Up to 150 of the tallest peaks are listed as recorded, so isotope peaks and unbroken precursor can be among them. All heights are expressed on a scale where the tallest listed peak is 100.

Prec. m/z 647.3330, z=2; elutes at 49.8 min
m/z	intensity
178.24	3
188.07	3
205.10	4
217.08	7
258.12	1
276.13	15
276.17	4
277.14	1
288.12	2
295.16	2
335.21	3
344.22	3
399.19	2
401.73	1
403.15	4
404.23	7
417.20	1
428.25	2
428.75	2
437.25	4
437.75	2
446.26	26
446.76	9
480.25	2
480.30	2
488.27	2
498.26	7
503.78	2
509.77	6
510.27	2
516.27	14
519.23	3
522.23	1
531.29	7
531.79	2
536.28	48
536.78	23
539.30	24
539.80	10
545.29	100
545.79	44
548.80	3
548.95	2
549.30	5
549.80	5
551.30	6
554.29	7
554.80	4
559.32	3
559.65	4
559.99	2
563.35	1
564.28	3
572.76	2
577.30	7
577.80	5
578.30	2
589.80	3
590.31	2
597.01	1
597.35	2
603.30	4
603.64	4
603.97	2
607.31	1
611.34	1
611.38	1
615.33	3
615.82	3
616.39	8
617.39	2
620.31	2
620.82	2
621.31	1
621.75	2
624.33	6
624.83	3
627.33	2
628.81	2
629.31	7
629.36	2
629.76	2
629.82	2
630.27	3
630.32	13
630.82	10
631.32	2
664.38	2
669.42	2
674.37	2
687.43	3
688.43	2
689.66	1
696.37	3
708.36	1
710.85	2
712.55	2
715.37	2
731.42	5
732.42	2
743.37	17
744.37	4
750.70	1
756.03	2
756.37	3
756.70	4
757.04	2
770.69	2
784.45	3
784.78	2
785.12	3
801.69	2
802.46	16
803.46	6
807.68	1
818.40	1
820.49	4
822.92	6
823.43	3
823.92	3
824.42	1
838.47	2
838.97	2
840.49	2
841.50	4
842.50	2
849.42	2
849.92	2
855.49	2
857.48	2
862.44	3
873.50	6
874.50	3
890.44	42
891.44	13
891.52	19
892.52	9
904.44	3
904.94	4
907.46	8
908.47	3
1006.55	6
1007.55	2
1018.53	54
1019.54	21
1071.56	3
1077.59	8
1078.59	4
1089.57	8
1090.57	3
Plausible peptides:
- SEADARIFKAW [0.99]
Theoretical neutral mass: 1292.6513 Da
Error: +0.1 ppm
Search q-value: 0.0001
Organism: Homo sapiens
Observed mass: 1292.651 Da
Order taken from the database: S1-E2
Marked peaks:
  545.29 b10++
  1018.53 b9
  536.28 b10-H2O++
  545.79 b10++ iso1
  890.44 b8
  446.26 y7++
  539.30 y9++
  536.78 b10-H2O++ iso1
  1019.54 b9 iso1
  891.52 y7
  743.37 b7
  276.13 y2
  891.44 b8 iso1
  539.80 y9++ iso1
  446.76 y7++ iso1
  892.52 y7 iso1
  1089.57 b10
  1077.59 y9
  217.08 b2
  404.23 y3
  509.77 b9++
  551.30 y4
  1006.55 y8
  403.15 b4
  820.49 y6
  744.37 b7 iso1
  1078.59 y9 iso1
  205.10 y1
  276.17 internal-FK
  1090.57 b10 iso1
  862.44 a8
  1071.56 b10-H2O
  503.78 y8++
  1007.55 y8 iso1
  664.38 y5
  288.12 b3
  715.37 a7
  510.27 b9++ iso1
  277.14 y2 iso1
  258.12 y2-H2O

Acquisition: Sample source (organism): Homo sapiens. No enzymatic digestion preceded the measurement of these peptides. Which fragmentation method? CID.